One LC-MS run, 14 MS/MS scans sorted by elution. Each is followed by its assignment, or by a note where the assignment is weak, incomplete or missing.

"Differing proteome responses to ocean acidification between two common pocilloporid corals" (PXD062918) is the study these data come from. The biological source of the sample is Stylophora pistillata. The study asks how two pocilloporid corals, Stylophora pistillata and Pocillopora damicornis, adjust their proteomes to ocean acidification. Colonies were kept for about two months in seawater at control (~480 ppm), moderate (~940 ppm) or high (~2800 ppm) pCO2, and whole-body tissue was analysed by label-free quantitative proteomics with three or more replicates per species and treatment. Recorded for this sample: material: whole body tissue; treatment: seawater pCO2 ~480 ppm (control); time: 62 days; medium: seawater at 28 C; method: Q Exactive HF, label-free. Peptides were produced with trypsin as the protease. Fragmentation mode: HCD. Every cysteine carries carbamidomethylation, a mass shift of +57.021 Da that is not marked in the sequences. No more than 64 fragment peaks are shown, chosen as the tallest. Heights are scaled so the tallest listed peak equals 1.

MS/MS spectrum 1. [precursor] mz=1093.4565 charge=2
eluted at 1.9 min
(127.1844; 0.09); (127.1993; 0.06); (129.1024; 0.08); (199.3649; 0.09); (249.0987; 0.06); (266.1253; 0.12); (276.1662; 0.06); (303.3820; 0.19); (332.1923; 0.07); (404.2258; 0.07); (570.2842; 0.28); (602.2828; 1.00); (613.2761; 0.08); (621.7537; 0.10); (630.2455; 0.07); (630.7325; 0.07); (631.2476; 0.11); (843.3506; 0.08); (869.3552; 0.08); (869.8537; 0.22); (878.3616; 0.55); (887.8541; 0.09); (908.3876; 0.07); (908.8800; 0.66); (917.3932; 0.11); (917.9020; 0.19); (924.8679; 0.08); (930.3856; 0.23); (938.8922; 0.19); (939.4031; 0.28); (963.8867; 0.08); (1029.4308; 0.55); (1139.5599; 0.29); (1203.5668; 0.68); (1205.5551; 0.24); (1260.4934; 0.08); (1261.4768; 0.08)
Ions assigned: none
Rank 1: unknown

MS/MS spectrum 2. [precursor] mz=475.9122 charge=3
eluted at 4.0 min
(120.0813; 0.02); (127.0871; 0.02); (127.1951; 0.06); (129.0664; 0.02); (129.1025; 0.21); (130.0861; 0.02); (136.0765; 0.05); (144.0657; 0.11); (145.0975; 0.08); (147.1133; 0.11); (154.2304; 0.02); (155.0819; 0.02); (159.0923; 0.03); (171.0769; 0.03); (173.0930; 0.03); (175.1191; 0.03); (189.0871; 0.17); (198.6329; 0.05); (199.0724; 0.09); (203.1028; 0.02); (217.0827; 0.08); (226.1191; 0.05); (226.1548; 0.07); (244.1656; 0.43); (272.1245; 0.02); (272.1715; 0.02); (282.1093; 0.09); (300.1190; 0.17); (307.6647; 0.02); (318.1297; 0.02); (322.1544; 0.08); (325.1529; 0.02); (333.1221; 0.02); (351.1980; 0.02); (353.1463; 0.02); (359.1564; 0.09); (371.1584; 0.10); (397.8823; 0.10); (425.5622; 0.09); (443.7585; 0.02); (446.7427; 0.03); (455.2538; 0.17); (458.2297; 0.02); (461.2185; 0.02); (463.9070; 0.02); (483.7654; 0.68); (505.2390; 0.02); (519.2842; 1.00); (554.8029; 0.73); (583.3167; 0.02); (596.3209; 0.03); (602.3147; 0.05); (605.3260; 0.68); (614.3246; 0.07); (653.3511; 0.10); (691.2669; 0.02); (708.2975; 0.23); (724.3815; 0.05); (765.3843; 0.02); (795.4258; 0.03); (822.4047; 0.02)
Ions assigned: none
Rank 1: unidentified

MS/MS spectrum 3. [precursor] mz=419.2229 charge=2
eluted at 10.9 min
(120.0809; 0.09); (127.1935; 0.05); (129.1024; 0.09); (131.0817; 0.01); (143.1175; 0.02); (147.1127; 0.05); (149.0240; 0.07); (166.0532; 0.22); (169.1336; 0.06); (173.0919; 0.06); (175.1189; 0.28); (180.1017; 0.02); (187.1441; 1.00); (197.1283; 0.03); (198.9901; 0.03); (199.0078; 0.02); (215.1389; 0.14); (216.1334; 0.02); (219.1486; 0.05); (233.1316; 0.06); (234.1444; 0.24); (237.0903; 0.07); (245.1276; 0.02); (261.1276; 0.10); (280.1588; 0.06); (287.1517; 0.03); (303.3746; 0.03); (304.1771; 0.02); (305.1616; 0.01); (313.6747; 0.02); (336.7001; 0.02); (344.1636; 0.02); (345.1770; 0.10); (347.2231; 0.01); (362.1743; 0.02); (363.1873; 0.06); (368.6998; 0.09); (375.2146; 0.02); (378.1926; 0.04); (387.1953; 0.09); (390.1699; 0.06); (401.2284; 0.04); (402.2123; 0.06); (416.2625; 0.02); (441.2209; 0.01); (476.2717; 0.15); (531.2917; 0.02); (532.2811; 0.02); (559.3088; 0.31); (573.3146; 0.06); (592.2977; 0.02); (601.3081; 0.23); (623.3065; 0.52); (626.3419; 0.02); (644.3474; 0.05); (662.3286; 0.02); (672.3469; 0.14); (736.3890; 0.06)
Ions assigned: 129.10 y1-H2O, 147.11 y1, 187.14 a2, 197.13 b2-H2O, 215.14 b2, 216.13 y2-H2O, 233.13 internal-IM[Oxidation]-CO, 234.14 y2, 261.13 internal-IM[Oxidation], 336.70 y6-CH4SO^2, 344.16 b3-H2O, 345.18 y3-H2O, 362.17 b3, 363.19 y3, 368.70 y6^2, 390.17 internal-M[Oxidation]IE, 476.27 y4, 559.31 y5-CH4SO, 623.31 y5, 736.39 y6
Rank 1: TIM[Oxidation]IESK, probability 98%

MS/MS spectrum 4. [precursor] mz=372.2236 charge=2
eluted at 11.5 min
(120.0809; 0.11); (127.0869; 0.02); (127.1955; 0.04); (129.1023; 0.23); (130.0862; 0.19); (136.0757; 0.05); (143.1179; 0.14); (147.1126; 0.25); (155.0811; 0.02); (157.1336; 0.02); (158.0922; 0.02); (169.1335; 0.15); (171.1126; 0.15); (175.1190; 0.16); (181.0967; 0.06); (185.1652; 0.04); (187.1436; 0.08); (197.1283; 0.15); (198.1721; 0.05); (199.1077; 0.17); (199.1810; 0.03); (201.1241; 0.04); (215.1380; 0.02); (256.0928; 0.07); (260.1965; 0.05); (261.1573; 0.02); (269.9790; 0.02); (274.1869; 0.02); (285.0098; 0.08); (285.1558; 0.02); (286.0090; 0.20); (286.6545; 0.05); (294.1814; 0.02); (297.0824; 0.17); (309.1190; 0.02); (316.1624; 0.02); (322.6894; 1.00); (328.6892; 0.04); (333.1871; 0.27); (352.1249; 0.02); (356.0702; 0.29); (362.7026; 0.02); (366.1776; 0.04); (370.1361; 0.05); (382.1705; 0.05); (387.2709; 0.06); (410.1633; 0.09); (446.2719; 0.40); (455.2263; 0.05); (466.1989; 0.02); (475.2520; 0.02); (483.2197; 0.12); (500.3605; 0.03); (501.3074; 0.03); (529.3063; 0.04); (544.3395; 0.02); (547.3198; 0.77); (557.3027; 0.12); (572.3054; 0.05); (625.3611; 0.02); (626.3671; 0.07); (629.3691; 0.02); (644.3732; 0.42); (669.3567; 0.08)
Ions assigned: 143.12 internal-IG-CO, 158.09 y1-NH3, 169.13 a2, 171.11 internal-IG, 175.12 y1, 181.10 internal-PT-H2O, 187.14 internal-TI-CO, 197.13 b2, 199.11 internal-PT, 215.14 internal-TI, 316.16 y3-NH3, 322.69 y6^2, 333.19 y3, 446.27 y4, 529.31 y5-H2O, 547.32 y5, 626.37 y6-H2O, 644.37 y6
Rank 1: VPTIGTR, probability 90%

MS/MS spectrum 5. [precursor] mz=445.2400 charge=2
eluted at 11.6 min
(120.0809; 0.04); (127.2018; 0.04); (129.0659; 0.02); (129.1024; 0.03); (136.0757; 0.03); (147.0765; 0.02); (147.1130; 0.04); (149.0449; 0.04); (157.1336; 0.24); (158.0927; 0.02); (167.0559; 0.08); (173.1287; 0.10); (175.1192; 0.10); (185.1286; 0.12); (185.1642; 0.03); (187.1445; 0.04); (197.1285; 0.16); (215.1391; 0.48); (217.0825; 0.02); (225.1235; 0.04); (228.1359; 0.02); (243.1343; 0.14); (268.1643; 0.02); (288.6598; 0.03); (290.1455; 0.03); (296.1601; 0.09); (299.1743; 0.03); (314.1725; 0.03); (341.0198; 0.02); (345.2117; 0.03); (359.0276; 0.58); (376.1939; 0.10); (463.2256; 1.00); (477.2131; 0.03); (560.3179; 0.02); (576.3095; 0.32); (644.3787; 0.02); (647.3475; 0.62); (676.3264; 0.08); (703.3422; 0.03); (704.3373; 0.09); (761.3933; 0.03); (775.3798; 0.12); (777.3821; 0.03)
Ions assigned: 157.13 internal-LA-CO, 158.09 y1-NH3, 175.12 y1, 185.13 internal-LA, 215.14 a2, 225.12 b2-H2O, 243.13 b2, 288.66 y5^2, 296.16 b3-H2O, 314.17 b3, 376.19 y3, 463.23 y4, 576.31 y5, 647.35 y6
Rank 1: ELAISNSR, probability 90%

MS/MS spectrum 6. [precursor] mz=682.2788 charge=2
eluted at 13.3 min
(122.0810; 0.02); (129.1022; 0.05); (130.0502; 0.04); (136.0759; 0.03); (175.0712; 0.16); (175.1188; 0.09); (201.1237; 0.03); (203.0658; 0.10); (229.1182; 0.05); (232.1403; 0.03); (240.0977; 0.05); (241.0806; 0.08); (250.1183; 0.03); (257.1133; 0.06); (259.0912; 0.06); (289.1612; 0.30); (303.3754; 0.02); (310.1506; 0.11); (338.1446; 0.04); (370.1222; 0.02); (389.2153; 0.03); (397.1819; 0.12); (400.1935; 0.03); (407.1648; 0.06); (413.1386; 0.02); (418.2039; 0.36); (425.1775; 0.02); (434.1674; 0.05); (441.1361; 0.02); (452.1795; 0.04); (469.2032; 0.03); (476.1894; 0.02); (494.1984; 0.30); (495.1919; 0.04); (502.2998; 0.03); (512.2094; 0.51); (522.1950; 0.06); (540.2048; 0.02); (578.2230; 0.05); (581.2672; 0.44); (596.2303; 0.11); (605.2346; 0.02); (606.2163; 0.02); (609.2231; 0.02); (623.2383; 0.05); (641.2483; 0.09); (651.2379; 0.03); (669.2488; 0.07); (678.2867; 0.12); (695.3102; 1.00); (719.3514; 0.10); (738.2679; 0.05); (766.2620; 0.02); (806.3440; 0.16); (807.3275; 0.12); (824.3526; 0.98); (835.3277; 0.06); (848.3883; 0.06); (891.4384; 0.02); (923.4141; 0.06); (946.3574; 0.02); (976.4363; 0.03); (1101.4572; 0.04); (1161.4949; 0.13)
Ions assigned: none
Rank 1: unassigned

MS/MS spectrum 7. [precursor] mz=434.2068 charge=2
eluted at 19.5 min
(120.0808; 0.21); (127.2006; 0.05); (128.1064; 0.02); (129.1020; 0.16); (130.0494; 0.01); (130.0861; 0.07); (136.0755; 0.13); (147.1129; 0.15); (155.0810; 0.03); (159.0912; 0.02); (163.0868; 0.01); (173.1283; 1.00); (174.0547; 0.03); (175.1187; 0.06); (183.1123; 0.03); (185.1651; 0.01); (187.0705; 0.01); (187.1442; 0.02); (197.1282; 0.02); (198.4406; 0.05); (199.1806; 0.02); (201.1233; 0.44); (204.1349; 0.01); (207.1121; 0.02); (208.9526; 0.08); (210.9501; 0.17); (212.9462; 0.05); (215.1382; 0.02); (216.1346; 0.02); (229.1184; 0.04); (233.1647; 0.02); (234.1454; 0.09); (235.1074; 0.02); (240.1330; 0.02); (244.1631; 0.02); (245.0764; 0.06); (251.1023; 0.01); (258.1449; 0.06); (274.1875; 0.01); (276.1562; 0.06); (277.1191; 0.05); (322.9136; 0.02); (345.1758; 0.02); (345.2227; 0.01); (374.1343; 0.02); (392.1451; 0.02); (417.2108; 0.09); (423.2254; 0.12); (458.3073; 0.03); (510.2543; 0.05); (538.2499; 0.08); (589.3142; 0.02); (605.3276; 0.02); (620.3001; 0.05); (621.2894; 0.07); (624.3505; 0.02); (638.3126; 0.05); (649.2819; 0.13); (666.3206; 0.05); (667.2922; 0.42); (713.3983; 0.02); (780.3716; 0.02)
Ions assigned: 120.08 immonium F, 129.10 y1-H2O, 130.09 y1-NH3, 147.11 y1, 173.13 a2, 183.11 b2-H2O, 201.12 b2, 245.08 internal-ED, 258.14 y2-H2O, 276.16 y2, 277.12 internal-FE, 374.13 internal-EDF-H2O, 392.15 internal-EDF, 423.23 y3, 538.25 y4, 649.28 y5-H2O, 667.29 y5, 780.37 y6
Rank 1: SLEDFEK, probability 98%

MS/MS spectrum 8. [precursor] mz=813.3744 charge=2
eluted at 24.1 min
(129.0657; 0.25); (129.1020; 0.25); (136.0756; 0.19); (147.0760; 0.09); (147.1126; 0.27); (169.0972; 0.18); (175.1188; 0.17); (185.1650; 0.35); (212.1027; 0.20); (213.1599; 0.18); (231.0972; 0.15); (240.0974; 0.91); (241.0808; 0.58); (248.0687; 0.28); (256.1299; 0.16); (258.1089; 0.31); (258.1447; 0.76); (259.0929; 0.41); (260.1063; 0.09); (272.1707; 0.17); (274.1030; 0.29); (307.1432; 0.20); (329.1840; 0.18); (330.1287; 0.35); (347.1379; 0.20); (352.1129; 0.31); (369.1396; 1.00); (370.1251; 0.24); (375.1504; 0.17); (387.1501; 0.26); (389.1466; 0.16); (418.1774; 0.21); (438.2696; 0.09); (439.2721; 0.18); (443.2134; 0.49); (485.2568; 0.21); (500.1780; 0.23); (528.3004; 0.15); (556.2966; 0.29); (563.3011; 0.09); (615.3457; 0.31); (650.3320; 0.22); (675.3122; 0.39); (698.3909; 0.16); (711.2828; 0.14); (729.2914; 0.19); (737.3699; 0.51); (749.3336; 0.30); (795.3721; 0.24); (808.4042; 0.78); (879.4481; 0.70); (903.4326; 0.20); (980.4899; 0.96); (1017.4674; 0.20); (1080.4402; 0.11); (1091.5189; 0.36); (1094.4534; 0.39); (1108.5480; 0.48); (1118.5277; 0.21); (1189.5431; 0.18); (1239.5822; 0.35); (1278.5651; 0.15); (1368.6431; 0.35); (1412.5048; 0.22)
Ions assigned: none
Rank 1: not identified

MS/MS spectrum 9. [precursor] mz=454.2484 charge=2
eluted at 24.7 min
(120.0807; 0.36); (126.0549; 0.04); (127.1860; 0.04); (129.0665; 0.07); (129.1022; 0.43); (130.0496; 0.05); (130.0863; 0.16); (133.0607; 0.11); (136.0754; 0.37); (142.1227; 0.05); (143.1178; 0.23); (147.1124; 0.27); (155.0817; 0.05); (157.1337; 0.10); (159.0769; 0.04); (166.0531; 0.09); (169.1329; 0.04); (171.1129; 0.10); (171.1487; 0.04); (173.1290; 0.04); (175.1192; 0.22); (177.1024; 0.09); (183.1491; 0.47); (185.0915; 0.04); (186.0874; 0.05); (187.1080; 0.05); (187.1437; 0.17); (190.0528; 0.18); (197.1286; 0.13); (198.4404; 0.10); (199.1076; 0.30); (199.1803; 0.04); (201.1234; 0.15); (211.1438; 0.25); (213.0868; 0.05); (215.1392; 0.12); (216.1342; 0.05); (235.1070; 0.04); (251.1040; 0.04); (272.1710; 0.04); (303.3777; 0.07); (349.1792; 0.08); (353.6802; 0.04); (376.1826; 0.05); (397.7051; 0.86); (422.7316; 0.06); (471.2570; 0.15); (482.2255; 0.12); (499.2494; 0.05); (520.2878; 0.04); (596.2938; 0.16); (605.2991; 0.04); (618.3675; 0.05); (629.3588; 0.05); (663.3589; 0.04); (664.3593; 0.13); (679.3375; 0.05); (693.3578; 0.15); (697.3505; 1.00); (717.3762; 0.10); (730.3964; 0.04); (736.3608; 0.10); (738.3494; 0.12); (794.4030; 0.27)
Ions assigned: none
Rank 1: unidentified

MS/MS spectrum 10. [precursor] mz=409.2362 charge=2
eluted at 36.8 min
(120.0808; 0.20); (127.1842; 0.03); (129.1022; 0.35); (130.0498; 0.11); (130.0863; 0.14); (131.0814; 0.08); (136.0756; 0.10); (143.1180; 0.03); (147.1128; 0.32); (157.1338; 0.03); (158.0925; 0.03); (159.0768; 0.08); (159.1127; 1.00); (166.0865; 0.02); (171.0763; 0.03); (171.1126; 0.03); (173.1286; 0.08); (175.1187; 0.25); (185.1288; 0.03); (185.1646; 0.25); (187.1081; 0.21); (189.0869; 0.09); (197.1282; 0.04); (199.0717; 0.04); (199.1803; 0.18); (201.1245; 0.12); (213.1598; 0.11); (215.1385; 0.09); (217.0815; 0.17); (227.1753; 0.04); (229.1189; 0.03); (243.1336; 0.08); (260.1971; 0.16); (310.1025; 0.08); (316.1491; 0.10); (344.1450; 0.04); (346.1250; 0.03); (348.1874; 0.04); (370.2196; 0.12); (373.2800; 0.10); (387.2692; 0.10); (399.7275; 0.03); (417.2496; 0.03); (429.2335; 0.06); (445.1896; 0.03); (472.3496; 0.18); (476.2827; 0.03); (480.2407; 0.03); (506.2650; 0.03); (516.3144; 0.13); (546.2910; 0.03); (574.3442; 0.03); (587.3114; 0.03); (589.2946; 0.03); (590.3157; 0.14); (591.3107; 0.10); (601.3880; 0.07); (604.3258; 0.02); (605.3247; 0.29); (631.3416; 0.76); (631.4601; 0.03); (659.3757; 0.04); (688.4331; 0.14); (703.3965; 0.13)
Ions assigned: 129.10 y1-H2O, 130.09 y1-NH3, 147.11 y1, 189.09 a2, 199.07 b2-H2O, 217.08 b2, 260.20 y2, 346.13 b3, 373.28 y3, 445.19 b4, 472.35 y4, 601.39 y5
Rank 1: ESEVLIK, probability 30%; or ESEVIIK, probability 30%; or ESEVLLK, probability 30%
I/L variants: identical fragment masses.

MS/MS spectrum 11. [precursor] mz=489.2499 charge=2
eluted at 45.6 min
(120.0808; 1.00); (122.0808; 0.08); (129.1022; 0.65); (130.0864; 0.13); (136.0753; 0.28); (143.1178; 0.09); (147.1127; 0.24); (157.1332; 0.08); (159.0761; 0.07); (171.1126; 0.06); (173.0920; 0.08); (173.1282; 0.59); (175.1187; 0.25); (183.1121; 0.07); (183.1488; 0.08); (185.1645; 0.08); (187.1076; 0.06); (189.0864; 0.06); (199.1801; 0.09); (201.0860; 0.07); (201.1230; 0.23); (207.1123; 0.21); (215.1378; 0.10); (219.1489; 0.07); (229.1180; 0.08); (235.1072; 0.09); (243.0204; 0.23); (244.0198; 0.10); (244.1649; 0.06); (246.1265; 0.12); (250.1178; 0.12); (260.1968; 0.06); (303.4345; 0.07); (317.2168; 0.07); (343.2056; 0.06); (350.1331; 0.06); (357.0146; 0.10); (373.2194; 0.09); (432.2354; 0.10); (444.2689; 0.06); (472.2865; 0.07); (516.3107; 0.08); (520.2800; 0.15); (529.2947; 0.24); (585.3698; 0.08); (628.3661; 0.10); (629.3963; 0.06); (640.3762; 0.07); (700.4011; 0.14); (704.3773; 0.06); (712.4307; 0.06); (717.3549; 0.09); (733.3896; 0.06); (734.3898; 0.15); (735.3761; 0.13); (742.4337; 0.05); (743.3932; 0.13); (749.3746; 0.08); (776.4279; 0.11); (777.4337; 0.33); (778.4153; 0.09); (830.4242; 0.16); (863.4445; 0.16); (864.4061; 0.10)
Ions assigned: none
Rank 1: no reliable match

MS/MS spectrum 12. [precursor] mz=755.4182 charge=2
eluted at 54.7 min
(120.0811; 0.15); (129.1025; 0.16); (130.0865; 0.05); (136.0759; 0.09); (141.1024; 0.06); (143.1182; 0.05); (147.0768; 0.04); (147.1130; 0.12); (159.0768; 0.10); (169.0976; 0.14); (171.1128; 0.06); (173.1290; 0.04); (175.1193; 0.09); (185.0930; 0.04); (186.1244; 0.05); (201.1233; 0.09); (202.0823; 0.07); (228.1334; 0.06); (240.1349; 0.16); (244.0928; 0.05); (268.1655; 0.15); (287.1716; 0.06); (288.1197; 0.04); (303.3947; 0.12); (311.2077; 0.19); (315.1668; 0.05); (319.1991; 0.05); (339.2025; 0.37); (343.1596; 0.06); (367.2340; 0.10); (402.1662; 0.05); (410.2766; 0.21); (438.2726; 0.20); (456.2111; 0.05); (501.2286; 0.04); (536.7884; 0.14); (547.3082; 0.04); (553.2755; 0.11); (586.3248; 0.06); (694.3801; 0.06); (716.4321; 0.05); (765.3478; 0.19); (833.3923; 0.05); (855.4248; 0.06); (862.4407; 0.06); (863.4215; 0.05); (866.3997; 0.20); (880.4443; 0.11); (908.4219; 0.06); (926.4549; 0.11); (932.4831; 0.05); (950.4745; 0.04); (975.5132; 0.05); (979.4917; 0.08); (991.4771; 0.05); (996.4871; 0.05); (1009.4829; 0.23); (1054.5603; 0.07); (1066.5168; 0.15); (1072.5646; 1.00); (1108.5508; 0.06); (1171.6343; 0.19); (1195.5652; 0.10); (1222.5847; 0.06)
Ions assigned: none
Rank 1: unknown
Seems to contain ions of: TGENVEDAFLDTAK (2+), giving 147.11 y1, 159.08 b2, 288.12 b3, 319.20 y3, 501.23 b5, 547.31 y5, 694.38 y6, 880.44 y8, 1009.48 y9, 1108.55 y10

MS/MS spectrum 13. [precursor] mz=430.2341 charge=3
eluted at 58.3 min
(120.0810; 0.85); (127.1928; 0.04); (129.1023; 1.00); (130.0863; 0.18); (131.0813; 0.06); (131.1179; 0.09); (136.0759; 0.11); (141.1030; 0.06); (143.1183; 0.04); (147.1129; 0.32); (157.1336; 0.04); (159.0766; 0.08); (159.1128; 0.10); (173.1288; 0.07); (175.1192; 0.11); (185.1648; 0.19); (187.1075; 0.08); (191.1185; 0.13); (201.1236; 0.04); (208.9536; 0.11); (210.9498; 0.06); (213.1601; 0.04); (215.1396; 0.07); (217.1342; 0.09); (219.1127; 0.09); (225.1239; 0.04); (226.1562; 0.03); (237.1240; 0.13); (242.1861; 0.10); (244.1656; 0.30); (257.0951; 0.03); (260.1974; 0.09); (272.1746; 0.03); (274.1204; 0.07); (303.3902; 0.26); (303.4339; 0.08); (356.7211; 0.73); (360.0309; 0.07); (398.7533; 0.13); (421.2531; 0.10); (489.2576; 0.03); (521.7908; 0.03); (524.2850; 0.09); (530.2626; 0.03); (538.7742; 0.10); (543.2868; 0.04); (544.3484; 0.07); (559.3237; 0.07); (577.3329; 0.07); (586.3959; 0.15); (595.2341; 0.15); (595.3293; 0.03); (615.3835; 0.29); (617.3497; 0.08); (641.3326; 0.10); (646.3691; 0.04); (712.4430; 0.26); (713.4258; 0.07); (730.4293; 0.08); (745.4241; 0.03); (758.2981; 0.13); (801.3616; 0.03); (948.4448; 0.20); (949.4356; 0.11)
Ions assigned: none
Rank 1: unknown

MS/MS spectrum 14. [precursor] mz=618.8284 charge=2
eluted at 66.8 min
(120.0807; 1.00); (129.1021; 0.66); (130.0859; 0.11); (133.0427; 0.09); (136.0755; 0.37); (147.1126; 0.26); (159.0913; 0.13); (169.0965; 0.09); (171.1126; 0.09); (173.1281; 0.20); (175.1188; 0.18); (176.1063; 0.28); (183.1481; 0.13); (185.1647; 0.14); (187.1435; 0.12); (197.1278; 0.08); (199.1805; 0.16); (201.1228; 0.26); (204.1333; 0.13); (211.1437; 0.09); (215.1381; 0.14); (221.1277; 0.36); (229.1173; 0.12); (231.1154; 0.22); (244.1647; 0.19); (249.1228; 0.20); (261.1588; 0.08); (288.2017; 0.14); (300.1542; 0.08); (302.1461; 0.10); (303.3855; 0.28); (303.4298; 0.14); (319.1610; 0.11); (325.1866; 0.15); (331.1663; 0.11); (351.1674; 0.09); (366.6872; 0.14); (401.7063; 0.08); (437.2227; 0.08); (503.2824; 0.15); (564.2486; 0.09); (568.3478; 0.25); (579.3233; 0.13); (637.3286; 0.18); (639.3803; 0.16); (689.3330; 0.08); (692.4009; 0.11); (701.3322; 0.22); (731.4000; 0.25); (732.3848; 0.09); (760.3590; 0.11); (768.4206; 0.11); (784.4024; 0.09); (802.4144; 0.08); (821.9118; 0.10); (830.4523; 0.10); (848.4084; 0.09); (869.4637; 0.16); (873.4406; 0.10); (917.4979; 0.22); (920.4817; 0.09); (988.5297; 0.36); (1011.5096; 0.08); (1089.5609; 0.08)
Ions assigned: none
Rank 1: no reliable match